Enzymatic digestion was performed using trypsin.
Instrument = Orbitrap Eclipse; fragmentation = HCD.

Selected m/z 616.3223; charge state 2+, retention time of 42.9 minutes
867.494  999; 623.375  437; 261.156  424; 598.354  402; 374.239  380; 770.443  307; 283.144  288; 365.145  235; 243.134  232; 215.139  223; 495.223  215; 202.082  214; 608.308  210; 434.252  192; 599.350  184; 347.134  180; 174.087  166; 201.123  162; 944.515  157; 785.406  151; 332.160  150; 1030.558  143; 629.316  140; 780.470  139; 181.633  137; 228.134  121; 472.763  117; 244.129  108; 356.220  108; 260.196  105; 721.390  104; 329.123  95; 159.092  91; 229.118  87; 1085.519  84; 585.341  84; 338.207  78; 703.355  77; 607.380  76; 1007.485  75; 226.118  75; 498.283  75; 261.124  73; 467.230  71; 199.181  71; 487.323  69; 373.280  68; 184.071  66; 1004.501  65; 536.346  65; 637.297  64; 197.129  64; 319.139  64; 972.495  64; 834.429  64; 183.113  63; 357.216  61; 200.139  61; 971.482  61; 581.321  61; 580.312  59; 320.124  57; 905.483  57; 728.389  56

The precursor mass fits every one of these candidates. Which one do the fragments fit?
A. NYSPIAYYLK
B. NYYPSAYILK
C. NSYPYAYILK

C
Tally of matched b and y ions: 6 for A, 5 for B and 11 for C.

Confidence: firm
Fragment assignments: 174.087 is a2 | 184.071 is b2-H2O | 202.082 is b2 | 260.196 is y2 | 332.160 is int(PYA) | 347.134 is b3-H2O | 365.145 is b3 | 373.280 is y3 | 434.252 is y7(2+) | 495.223 is int(YPYA) | 536.346 is y4 | 607.380 is y5 | 608.308 is int(PYAYI) | 721.390 is int(PYAYIL) | 770.443 is y6 | 867.494 is y7 | 1030.558 is y8 | 1085.519 is b9